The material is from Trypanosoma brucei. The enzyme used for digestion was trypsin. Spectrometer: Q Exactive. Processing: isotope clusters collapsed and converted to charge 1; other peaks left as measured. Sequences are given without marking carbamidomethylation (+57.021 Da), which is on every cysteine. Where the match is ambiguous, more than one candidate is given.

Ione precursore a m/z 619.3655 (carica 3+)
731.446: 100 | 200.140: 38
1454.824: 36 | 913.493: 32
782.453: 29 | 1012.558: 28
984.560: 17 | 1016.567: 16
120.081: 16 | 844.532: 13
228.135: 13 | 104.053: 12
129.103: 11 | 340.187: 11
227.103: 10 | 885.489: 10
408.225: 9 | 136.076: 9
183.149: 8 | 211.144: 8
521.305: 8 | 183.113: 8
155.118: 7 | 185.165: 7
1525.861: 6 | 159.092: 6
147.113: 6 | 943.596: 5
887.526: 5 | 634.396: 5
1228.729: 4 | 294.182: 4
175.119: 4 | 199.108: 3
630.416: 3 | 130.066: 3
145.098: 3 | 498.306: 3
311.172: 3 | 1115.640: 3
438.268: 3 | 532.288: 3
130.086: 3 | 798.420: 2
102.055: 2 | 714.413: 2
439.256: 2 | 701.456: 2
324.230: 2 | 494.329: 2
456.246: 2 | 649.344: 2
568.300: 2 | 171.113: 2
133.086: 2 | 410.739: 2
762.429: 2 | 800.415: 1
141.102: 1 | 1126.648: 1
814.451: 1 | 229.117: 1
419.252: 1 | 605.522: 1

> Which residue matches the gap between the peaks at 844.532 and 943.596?
With a residue mass of 99.068, valine (V) matches the gap of 99.064.

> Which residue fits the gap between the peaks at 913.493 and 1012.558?
The two peaks differ by 99.065; this matches valine (V), residue mass 99.068.

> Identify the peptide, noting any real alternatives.
IRDLINGMVLPLLNFK
Estimated probability: 0.99

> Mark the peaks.
147.113  y1
294.182  y2
408.225  y3
521.305  y4
634.396  y5
731.446  y6
844.532  y7
943.596  y8
498.306  b4
782.453  b7
913.493  b8
1012.558  b9
129.103  y1-H2O
130.086  y1-NH3
714.413  y6-NH3
984.560  a9
183.149  internal-LP-CO
200.140  internal-IN-CO
211.144  internal-LP
228.135  internal-IN
229.117  internal-DL
324.230  internal-LPL
438.268  internal-PLLN
456.246  internal-DLIN
104.053  immonium M
120.081  immonium F

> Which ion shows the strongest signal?
That's y6 at m/z 731.446, in other words the last 6 residues (PLLNFK), charge 1+.

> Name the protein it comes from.
Esag5 (BES33S02, G1CRK9), residues 423 to 438; the same sequence is also encoded elsewhere (other genes: 2).

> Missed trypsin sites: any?
The sequence shows 1: after R2.